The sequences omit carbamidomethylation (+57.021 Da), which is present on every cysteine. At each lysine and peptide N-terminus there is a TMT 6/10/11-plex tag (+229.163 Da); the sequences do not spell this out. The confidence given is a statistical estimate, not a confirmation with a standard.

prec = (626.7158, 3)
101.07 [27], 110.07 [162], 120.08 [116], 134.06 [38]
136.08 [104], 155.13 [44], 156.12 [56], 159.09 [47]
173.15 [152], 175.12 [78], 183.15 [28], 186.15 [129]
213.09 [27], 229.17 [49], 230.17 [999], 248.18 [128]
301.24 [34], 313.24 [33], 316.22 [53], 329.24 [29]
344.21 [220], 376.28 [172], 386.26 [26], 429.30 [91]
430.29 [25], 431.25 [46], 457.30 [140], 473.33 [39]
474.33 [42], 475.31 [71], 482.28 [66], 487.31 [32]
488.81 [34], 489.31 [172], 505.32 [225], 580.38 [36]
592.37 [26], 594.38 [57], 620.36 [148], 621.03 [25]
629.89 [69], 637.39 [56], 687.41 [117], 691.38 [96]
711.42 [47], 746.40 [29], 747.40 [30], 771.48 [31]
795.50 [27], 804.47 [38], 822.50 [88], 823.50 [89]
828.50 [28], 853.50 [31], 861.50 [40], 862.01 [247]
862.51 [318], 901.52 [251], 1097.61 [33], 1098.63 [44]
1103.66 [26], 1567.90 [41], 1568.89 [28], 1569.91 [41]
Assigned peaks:
imm(Y): 136.08
whole tag: 230.17
a1: 316.22
b1: 344.21
y1: 376.28
a2: 429.30
b2: 457.30
y2-H2O: 487.31
b4++: 489.31
y2: 505.32
a3: 592.37
b6++: 594.38
b3: 620.36
prec-NH3+++: 621.03
b8++: 687.41
y4: 691.38
y8++: 711.42
y5: 804.47
y6: 901.52
Rank 1: NLYKPLADEK 99%
Modified residues: only the fixed ones; Elemental formula: C78[13C]12H147N16[15N]3O23; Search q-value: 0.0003

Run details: Organism: Bos taurus. Sample conditions: strain: Holstein; material: blood plasma. The proteins were cleaved with trypsin. Source instrument: Q Exactive Plus.